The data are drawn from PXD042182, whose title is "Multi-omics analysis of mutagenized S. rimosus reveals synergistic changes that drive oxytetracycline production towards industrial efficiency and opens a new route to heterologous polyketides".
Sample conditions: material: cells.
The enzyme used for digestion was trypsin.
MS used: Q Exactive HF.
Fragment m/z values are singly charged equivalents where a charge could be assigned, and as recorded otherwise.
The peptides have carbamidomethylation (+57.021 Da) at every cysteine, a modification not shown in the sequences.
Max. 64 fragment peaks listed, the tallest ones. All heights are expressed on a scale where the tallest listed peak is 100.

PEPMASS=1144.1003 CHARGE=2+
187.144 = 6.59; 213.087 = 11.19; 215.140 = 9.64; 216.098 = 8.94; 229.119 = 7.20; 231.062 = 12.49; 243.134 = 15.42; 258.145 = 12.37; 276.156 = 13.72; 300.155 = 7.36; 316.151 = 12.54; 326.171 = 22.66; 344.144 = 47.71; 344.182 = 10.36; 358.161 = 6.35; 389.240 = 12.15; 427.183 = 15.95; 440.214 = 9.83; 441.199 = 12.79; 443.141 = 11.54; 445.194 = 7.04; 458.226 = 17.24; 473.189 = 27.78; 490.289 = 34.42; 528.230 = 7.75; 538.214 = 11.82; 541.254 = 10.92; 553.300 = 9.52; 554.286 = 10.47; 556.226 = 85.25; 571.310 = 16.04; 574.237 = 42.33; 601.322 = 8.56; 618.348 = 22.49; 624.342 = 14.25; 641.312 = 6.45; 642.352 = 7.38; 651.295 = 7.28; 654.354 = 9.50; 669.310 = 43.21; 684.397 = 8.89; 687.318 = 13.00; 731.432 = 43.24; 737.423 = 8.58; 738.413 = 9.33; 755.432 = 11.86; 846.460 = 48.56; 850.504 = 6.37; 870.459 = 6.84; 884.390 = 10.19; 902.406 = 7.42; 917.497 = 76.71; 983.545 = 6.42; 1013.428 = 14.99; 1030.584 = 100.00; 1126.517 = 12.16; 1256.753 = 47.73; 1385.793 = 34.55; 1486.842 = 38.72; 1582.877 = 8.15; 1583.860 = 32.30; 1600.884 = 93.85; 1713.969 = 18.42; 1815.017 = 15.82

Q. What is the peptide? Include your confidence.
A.
1. DDIETINTELILADLQTIEK [confident, 99%]

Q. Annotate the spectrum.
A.
internal TI-CO 187.144
internal TI 215.140
internal NT 216.098
internal DI 229.119
b2 231.062
internal IE 243.134
y2-H2O 258.145
y2 276.156
internal LAD 300.155
a3 316.151
internal IET-H2O 326.171
b3 344.144
internal IET 344.182
internal DIE 358.161
y3 389.240
a4 445.194
internal ETIN 458.226
b4 473.189
y4 490.289
b5-H2O 556.226
b5 574.237
y5-NH3 601.322
y5 618.348
b6-H2O 669.310
y12-H2O++ 684.397
b6 687.318
y6 731.432
y7 846.460
b8 902.406
y8 917.497
y9 1030.584
y11 1256.753
y12 1385.793
y13 1486.842
y14-H2O 1582.877
y14-NH3 1583.860
y14 1600.884
y15 1713.969
y16 1815.017

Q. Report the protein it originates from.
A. Ribosome-binding ATPase YchF (ychF, A0ABY3YZZ4), residues 123 to 142.